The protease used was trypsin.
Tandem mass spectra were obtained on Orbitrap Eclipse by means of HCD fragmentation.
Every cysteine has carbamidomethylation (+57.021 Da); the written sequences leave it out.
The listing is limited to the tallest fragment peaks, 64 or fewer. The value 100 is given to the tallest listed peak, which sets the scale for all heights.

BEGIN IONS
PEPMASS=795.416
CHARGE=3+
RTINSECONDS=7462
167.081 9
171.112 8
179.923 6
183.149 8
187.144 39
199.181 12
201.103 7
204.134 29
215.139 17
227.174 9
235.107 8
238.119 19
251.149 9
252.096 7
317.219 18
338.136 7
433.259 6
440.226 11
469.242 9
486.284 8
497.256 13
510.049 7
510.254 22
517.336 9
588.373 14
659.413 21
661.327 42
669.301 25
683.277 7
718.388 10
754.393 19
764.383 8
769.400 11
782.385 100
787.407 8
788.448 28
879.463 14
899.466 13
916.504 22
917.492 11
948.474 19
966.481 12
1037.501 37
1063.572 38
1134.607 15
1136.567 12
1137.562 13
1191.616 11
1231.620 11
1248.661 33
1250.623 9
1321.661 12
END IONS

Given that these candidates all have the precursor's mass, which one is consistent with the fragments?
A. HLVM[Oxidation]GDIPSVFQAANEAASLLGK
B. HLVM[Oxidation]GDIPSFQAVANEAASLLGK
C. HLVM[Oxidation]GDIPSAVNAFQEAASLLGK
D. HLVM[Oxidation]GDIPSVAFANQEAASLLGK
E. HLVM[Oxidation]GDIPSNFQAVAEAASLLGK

Candidate C.

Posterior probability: 0.99
Peak assignments: b7 (782.39), b13 2+ (661.33), y10 (1063.57), b10 (1037.50), y12 (1248.66), y2 (204.13), y8 (788.45), b6 (669.30), y9 (916.50), b10-H2O 2+ (510.25), y7 (659.41), b9-H2O (948.47), a7 (754.39), y3 (317.22), y11 (1134.61), y6 (588.37), y9-NH3 (899.47), b4 (497.26), b11 isotope (1137.56), b9 (966.48), b11 (1136.57), b13 (1321.66), internal LL-CO (199.18), y12-NH3 (1231.62), b8 2+ (440.23), b7-CH4SO (718.39), b12 (1250.62), b2 (251.15), y5 (517.34), internal PSAVN (469.24), internal LL (227.17), b7-H2O (764.38), internal AV (171.11)